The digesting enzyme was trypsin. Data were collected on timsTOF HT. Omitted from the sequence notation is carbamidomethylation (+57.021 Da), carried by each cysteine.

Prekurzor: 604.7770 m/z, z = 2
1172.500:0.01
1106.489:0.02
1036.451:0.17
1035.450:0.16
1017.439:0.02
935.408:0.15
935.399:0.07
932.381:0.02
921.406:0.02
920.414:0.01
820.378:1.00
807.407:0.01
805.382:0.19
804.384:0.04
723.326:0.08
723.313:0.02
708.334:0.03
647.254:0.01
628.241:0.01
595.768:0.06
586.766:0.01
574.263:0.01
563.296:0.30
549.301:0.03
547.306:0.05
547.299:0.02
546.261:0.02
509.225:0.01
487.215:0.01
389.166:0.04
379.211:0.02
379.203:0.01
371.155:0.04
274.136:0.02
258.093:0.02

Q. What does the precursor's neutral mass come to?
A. Result 1207.539 Da; calc: (m/z − 1.00728) × 2.

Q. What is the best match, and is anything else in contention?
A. TATDPCPSGFR
Match probability: 0.99

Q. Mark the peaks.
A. internal-PC = 258.093 | b3 = 274.136 | b4-H2O = 371.155 | y3 = 379.211 | b4 = 389.166 | y5-NH3 = 546.261 | y5 = 563.296 | p-H2O++ = 595.768 | b6-H2O = 628.241 | y6 = 723.326 | y7 = 820.378 | y8 = 935.408 | y9 = 1036.451

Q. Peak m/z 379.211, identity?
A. What appears at m/z 379.211 is y3, namely the last 3 residues (GFR), charge 1+.